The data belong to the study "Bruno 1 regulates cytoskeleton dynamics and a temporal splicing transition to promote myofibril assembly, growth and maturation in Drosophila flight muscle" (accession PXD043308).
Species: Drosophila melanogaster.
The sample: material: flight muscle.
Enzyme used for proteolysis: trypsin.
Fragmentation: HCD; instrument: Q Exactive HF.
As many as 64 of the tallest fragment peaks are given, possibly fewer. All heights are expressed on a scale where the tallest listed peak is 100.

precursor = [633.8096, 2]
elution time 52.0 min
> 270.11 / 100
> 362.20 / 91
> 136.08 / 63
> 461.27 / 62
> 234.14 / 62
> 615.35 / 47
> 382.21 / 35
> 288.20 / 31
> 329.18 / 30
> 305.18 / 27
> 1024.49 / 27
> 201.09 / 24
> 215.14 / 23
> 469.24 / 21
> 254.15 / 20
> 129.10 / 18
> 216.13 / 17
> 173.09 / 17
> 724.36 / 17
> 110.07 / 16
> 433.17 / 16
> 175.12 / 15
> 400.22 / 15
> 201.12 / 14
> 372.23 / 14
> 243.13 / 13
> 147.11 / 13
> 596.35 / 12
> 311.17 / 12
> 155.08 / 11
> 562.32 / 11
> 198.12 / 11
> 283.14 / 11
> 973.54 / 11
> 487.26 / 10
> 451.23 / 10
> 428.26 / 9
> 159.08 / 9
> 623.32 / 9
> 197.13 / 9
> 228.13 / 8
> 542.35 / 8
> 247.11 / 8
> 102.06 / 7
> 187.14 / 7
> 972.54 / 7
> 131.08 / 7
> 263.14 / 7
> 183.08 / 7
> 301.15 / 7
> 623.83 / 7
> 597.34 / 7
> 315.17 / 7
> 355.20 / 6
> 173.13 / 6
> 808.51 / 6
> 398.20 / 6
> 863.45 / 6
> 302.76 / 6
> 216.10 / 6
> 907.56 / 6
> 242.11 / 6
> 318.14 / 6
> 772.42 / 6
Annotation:
ion	m/z
imm E	102.06
imm Y	136.08
y1	175.12
a2	215.14
b2	243.13
y2	288.20
y5	623.32
y6	724.36
y9	1024.49
Putative peptide: LEGGWTYGDIR (confidence 0.99)
Calculated monoisotopic mass: 1265.6041 Da | Precursor mass error: +0.5 ppm | Explained intensity: 18% | Bonds covered: 5 of 10 | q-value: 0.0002 | Source protein: Ryanodine receptor (RyR, Q24498) | Residues: 2867-2877 | Species: Drosophila melanogaster | Order taken from the database: L1-E2, G3-W5, Y7-D9